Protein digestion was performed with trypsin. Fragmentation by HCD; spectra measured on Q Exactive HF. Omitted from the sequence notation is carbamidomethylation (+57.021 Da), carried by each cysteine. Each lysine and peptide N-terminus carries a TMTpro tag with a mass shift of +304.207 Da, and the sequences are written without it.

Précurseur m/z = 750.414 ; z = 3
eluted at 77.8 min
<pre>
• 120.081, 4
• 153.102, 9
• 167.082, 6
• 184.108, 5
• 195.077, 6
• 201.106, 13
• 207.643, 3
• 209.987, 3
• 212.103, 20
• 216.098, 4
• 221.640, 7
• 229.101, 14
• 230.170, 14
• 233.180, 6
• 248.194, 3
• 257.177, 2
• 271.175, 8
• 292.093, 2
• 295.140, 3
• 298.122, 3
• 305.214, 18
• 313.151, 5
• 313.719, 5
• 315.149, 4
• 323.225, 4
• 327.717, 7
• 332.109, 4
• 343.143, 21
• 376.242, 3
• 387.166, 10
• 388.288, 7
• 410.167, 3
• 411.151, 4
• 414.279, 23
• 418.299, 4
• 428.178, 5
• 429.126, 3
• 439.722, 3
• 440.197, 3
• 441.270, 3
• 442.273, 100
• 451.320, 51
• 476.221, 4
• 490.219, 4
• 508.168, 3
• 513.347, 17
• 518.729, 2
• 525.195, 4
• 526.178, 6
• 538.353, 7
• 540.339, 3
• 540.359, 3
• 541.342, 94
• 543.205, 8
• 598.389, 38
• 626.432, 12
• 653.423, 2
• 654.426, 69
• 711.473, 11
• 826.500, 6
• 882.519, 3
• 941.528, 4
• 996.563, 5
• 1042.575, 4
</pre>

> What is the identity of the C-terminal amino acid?
Lysine [K].

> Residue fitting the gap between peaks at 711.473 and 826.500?
They sit 115.027 apart, and that matches aspartate (D) (residue mass 115.027).

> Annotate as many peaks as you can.
120.08 = imm(F) | 184.11 = int(NP-CO) | 201.11 = int(PM-CO) | 212.10 = int(NP) | 216.10 = int(NT) | 221.64 = b1^2+ | 229.10 = int(PM) | 271.18 = b2^2+ | 295.14 = int(PNT-H2O) | 305.21 = intact tag | 313.15 = int(PNT) | 327.72 = b3^2+ | 332.11 = int(TDD) | 343.14 = int(PMN) | 376.24 = b4^2+ | 414.28 = a1 | 428.18 = int(PNTD) | 440.20 = int(PMNP) | 442.27 = b1 | 451.32 = y1 | 513.35 = a2 | 541.34 = b2 | 543.21 = int(PNTDD) | 598.39 = y2 | 626.43 = a3 | 654.43 = b3 | 711.47 = y3 | 826.50 = y4 | 882.52 = b5 | 941.53 = y5 | 996.56 = b6 | 1042.58 = y6

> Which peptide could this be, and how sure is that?
HVIPMNPNTDDLFK (prob. 0.99)

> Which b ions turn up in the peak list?
b1, b2, b3, b4, b5 and b6.

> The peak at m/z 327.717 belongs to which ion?
Ion: b3^2+. m/z: 327.717. Corresponds to the first 3 residues (HVI), charge 2+.